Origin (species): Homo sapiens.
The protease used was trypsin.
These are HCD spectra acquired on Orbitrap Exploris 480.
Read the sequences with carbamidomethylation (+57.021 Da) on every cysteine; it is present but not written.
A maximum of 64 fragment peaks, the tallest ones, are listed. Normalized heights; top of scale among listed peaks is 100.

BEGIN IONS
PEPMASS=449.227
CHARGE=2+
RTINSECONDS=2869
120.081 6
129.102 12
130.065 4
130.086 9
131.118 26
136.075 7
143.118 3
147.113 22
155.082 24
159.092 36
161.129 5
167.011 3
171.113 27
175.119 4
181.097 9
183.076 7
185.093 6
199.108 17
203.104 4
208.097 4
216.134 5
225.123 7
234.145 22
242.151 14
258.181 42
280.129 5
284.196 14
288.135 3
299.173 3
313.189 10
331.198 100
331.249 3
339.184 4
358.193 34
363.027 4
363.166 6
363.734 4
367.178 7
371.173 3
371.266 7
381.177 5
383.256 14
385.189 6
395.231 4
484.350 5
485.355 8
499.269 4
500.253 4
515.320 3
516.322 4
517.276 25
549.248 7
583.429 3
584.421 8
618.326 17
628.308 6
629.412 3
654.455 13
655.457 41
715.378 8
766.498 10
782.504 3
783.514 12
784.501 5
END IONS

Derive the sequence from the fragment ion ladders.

From precursor m/z 449.227 and charge 2+, the neutral mass comes to 896.439 Da.

y ladder, starting at 19.018 for water plus a proton, read from the C-terminus:
y1 147.113: +128.095 = K
y2 234.145: +87.032 = S
y3 331.198: +97.053 = P
y4 517.276: +186.078 = W
y5 618.326: +101.050 = T
y6 715.378: +97.052 = P
Spacing between the final y ion and MH+: 182.07 = an unassigned stretch

The b ions, taken from the N-terminus, build up from a proton (1.007):
b? 183.076: +182.069 = an unassigned stretch
b? 280.129: +97.053 = P
b? 381.177: +101.048 = T

The steps fix [182.069]PTWPSK, where a mass stands for residues that they leave open.

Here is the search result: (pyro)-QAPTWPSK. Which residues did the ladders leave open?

182.069 = (pyro)-QA (calculated 182.069)
The peptide's calculated mass is 896.439 Da.

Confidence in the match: 99%
Fragment matches: 331.20 (y3) | 159.09 (Imm-W) | 358.19 (y6++) | 171.11 (internal-PT-CO) | 517.28 (y4) | 155.08 (a2) | 234.15 (y2) | 147.11 (y1) | 618.33 (y5) | 199.11 (internal-PT) | 129.10 (y1-H2O) | 313.19 (y3-H2O) | 181.10 (internal-PT-H2O) | 130.09 (y1-NH3) | 715.38 (y6) | 183.08 (b2) | 367.18 (internal-PTW-H2O) | 549.25 (b5-H2O) | 385.19 (internal-PTW) | 363.17 (b4-H2O) | 185.09 (internal-PS) | 381.18 (b4) | 280.13 (b3) | 216.13 (y2-H2O) | 500.25 (y4-NH3) | 499.27 (y4-H2O) | 371.17 (internal-WPS) | 288.14 (internal-TW)